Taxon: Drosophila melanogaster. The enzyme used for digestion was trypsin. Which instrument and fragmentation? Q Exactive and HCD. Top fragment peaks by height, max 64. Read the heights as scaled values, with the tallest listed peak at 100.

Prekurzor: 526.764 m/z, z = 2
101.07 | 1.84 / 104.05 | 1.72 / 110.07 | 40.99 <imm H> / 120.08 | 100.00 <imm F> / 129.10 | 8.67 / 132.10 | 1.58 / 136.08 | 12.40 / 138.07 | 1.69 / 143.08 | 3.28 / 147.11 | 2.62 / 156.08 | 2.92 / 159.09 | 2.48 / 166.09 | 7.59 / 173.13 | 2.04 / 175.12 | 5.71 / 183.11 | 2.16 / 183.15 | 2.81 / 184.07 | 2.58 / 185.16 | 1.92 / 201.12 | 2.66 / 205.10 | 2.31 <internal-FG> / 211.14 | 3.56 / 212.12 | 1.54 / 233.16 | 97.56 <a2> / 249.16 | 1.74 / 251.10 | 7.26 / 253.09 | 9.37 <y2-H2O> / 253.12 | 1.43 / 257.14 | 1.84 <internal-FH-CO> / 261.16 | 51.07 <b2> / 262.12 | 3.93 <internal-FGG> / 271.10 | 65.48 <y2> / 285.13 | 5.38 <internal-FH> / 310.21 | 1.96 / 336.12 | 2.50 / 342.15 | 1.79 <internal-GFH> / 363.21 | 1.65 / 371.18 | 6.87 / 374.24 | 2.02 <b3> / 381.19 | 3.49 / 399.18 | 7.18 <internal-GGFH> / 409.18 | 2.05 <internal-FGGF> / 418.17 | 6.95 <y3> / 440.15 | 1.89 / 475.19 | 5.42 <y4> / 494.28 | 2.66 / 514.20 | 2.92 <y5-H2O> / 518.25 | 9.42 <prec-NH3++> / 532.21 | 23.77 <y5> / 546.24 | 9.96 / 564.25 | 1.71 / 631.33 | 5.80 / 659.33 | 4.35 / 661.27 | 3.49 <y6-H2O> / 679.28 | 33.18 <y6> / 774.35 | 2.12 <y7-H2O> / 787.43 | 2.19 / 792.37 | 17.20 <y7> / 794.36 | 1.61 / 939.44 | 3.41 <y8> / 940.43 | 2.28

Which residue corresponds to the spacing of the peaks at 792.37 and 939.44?
The match is phenylalanine (F): gap 147.07, residue mass 147.07.

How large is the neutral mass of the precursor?
Using (m/z − 1.00728) × 2, the mass is 1051.513 Da.

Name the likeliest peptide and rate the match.
LFIFGGFHD
Match confidence: 99%

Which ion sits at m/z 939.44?
Ion: y8. m/z: 939.44. Corresponds to the last 8 residues (FIFGGFHD), charge 1+.

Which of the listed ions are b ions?
b2 and b3.

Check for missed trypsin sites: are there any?
None were missed.